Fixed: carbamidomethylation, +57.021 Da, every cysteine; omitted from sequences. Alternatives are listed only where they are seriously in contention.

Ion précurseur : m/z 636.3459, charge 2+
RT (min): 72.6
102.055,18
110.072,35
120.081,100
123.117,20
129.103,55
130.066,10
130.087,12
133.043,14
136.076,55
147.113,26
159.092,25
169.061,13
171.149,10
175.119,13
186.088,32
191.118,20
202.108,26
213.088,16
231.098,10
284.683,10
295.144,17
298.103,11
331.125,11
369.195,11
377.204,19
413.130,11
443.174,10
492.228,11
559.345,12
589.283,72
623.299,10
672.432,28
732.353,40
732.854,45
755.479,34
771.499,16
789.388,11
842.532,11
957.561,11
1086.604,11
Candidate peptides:
  ANEDAVIADLIK (firm, 99%)
Modifications: none
Explained intensity: 29%
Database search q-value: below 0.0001
Protein: biotin carboxylase (ACC, D7G4Z4)
Species: Ectocarpus siliculosus
Order not shown by the fragments: A1-N2, A8-I11
Matched peaks: y1 at 147.113, y5 at 559.345, y6 at 672.432, y7 at 771.499, y8 at 842.532, y9 at 957.561, y10 at 1086.604, b2 at 186.088, y1-18 at 129.103, y1-17 at 130.087, b2-17 at 169.061, b3-17 at 298.103, b4-17 at 413.130, immonium E at 102.055

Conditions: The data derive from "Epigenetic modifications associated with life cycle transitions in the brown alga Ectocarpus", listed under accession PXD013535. Taxon: Ectocarpus siliculosus. Sample conditions: strain: Ec32; material: histones from isolated nuclei; extract: acid-extracted histones, SDS-PAGE gel band, protease digest. Digestion protease: trypsin. The peptide ions were fragmented by HCD; the mass spectrometer was Q Exactive HF-X.